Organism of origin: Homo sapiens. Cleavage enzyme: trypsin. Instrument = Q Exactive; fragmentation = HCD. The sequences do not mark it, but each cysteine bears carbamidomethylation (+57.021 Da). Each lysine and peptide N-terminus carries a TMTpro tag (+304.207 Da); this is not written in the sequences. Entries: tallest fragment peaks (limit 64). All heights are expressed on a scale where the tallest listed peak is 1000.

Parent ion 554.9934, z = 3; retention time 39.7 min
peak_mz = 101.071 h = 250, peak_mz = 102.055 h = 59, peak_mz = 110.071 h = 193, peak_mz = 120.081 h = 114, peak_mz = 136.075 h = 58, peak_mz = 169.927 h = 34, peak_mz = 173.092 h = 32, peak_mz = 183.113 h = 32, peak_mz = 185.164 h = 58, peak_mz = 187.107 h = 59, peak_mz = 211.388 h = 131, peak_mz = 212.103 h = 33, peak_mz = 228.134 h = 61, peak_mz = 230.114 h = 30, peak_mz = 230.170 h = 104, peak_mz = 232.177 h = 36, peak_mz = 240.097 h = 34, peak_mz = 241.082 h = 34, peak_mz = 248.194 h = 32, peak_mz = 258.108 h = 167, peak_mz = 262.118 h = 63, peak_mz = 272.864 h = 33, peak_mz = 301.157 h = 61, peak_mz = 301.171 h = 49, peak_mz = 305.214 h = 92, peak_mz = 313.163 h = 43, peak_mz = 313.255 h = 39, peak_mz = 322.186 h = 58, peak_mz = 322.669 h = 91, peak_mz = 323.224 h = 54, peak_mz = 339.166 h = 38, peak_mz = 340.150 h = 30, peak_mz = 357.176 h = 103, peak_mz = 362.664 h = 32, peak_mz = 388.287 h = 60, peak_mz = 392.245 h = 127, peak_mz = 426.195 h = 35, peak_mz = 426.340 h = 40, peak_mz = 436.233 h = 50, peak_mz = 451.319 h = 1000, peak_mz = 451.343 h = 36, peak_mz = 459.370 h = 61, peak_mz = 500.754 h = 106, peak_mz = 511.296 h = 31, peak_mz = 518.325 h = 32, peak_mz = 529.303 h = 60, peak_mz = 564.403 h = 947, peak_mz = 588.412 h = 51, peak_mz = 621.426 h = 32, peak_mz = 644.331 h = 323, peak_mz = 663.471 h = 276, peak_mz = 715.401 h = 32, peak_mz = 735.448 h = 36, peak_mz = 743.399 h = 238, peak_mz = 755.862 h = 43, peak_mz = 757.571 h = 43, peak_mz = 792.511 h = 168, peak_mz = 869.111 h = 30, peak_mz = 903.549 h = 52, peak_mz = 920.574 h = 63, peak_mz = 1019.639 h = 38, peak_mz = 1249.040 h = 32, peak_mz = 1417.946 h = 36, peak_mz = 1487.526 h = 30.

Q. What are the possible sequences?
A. SHDVQEVLK
Probability: 0.99

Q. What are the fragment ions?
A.
101.071  imm(Q)
102.055  imm(E)
110.071  imm(H)
228.134  internal VQ
230.114  internal QE-CO
240.097  internal QE-H2O
258.108  internal QE
305.214  tag ion
322.669  b3²⁺
339.166  internal VQE-H2O
357.176  internal VQE
392.245  b1
436.233  b5²⁺
451.319  y1
500.754  b6²⁺
511.296  b2-H2O
529.303  b2
564.403  y2
644.331  b3
663.471  y3
715.401  a4
743.399  b4
792.511  y4
903.549  y5-NH3
920.574  y5
1019.639  y6

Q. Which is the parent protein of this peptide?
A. RNA-binding protein 27 (RBM27, Q9P2N5), residues 806 to 814.

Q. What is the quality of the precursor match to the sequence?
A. Calc. m/z 554.9939, error -0.8 ppm.

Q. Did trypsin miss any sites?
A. It has none.